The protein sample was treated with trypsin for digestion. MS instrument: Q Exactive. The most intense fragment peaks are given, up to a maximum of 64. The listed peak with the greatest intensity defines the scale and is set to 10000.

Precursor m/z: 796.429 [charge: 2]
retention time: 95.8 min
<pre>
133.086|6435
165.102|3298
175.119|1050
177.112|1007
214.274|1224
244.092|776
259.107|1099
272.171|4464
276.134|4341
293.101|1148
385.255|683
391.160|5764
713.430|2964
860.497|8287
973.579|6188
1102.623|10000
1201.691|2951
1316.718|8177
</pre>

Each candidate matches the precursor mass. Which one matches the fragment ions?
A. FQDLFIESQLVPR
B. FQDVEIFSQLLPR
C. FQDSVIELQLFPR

B, namely FQDVEIFSQLLPR.

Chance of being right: 99%
Assigned peaks:
- y1, 175.119
- QD internal, 244.092
- b2-NH3, 259.107
- y2, 272.171
- b2, 276.134
- y3, 385.255
- b3, 391.160
- y6, 713.430
- y7, 860.497
- y8, 973.579
- y9, 1102.623
- y10, 1201.691
- y11, 1316.718